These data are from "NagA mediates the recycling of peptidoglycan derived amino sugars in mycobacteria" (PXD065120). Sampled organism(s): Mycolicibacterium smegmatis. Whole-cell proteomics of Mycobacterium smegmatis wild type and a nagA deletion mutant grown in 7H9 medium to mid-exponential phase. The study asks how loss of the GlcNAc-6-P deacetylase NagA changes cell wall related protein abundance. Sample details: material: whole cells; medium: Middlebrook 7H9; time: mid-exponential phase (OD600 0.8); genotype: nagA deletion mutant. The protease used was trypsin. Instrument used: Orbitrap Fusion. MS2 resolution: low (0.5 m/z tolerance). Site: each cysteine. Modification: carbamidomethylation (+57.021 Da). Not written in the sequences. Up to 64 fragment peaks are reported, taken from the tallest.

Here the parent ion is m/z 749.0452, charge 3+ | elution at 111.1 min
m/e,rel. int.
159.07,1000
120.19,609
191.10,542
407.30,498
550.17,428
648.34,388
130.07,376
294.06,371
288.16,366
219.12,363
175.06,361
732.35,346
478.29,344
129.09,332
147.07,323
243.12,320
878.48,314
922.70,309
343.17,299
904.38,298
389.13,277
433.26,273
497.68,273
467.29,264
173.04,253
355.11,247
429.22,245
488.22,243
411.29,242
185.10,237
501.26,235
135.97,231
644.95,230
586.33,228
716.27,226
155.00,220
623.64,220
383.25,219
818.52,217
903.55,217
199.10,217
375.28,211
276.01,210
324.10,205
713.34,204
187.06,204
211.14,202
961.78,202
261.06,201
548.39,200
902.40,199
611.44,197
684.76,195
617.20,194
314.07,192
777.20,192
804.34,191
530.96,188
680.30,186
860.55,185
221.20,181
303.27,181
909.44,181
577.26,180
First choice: AFGVDPSTFIANFTEGLALM[Oxidation]K, 99%
PTMs: oxidation on M20; Theoretical neutral mass: 2244.1137 Da; Precursor error: +0.1 ppm; Bond coverage: 8 of 20; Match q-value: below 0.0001; Measured neutral mass: 2244.114 Da; Order taken from the database: A1-F2, G3-V4, D5-F13, T14-E15, G16-L17
Annotation:
120.19 immonium F
129.09 y1-H2O
147.07 y1
191.10 a2
219.12 b2
294.06 y2
375.28 b4
389.13 y3-H2O or y7++
407.30 y3
478.29 y4
648.34 y6
878.48 y8